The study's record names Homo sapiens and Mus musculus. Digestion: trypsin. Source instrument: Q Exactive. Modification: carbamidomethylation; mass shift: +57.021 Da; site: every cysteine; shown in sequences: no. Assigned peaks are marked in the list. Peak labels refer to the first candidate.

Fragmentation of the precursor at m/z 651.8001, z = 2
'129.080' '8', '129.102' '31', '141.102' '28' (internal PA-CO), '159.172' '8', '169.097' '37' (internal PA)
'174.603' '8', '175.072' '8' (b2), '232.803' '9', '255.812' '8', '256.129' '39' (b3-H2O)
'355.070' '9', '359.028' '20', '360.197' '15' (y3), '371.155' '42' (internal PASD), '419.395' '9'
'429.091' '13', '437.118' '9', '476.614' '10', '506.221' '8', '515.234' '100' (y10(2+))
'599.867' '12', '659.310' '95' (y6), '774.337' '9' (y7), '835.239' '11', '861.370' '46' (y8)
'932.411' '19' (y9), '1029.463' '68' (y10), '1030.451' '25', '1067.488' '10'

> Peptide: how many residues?
It contains 13 residues.

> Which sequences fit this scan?
SSVPASDPSDGQR, firm

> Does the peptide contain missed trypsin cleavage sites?
Zero.

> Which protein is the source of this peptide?
DNA polymerase subunit gamma-1 (POLG, P54098, Homo sapiens), residues 28 to 40.

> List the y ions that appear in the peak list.
y3, y6, y7, y8, y9 and y10.

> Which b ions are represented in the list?
b2.